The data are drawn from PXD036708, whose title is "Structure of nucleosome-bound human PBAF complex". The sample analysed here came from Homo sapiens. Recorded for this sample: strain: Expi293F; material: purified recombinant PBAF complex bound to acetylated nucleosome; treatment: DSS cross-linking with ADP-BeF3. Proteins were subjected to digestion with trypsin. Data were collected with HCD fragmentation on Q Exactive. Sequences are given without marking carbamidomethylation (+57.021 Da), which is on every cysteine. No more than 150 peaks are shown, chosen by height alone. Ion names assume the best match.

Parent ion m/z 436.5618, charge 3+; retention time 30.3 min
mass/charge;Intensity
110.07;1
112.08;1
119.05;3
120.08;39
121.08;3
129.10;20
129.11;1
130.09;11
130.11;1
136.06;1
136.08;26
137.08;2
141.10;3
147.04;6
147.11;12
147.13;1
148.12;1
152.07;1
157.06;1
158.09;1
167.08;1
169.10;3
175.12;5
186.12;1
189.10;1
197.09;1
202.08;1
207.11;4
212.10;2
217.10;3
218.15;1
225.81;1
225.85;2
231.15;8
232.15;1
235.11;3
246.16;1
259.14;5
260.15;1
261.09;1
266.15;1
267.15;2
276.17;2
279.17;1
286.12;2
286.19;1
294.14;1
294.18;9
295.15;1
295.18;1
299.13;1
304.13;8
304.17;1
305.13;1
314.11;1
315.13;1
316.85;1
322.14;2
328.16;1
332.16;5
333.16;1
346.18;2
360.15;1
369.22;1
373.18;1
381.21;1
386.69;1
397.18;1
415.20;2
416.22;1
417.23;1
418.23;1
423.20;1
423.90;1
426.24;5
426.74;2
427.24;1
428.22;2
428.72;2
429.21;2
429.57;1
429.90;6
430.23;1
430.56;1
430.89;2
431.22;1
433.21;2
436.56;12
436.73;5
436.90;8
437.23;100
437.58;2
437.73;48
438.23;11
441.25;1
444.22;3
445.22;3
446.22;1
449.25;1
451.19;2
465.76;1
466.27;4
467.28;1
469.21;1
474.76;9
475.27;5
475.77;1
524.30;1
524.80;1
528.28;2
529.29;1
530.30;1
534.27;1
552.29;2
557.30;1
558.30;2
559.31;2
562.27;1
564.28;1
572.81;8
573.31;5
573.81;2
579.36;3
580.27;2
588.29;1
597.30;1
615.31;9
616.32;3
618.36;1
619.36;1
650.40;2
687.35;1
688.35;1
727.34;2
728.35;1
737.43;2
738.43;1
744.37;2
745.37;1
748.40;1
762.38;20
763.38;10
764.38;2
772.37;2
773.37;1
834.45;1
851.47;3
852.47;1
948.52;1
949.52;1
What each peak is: y1 +R 175.12; y3 +YK 466.27; y4 +I 579.36; y5 +A 650.40; y6 +S 737.43; y6(2+) 369.22; y7 +N 851.47; y7(2+) 426.24; y8 +P 948.52; y8(2+) 474.76; y8(3+) 316.85; y9(2+) +V 524.30; y10(2+) +N[-17.0265] 572.81; b2 +YN[-17.0265] 261.09; b3 +V 360.15; y1-NH3 158.09; y2-NH3 286.19; y3-NH3 449.25; y7-NH3 834.45; y8-H2O(2+) 465.76; a3 332.16; parent-H2O(3+) 430.56; parent-NH3(3+) 430.89; parent(3+) 436.56; internal-N[-17.0265]VP 294.14; internal-PNS 299.13; immonium R 129.11; immonium Y 136.08; immonium Y iso1 137.08; y7(2+) iso1 426.74; parent-NH3(3+) iso1 431.22; parent(3+) iso1 436.90; y3 iso1 467.28; y8(2+) iso1 475.27; y8(2+) iso2 475.77; y9(2+) iso1 524.80; y10(2+) iso1 573.31; y10(2+) iso2 573.81; y6 iso1 738.43; y7 iso1 852.47; y8 iso1 949.52
ID: YN[-17.0265]VPNSAIYKR (75%)
Precursor neutral mass: 1306.664 Da